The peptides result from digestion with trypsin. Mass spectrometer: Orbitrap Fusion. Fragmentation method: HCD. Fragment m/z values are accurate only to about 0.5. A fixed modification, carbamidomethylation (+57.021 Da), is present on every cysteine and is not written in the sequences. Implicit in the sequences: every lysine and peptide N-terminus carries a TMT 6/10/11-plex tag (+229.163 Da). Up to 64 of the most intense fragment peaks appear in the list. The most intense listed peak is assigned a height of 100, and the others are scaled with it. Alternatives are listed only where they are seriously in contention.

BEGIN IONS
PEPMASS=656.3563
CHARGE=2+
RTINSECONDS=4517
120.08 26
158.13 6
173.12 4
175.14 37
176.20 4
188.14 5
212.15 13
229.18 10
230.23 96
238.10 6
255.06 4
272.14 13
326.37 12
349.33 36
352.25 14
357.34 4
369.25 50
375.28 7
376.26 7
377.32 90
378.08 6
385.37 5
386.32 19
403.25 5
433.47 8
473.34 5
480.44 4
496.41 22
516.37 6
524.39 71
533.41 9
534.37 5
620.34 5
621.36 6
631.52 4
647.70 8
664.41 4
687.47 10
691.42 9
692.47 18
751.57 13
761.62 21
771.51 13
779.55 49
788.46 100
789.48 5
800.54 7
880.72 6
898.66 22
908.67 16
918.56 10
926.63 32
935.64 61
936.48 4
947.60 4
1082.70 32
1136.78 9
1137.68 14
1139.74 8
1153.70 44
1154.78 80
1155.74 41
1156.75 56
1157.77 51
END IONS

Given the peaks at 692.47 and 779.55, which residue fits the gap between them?
The distance between the peaks is 87.08, which fits the residue mass of serine (S), 87.03.

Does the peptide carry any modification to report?
Nope.

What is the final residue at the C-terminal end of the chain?
R, arginine.

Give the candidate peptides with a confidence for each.
FFPASFPNR
Confidence: 99%
Lower-ranked matches: nothing close

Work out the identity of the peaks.
y1	175.14
y3	386.32
y4	533.41
y5	620.34
y6	691.42
y7	788.46
y8	935.64
b1	377.32
b2	524.39
b3	621.36
b4	692.47
b5	779.55
b6	926.63
b8	1137.68
y1-NH3	158.13
y2-NH3	272.14
y3-NH3	369.25
y4-NH3	516.37
y7-NH3	771.51
y8-NH3	918.56
b5-H2O	761.62
b6-H2O	908.67
a1	349.33
a2	496.41
a4	664.41
prec-H2O²⁺	647.70
F immonium	120.08
y7 isotope	789.48
y8 isotope	936.48

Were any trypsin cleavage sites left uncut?
No missed cleavages.

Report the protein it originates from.
Signal peptide peptidase (HM13, Q8TCT9), residues 128 to 136.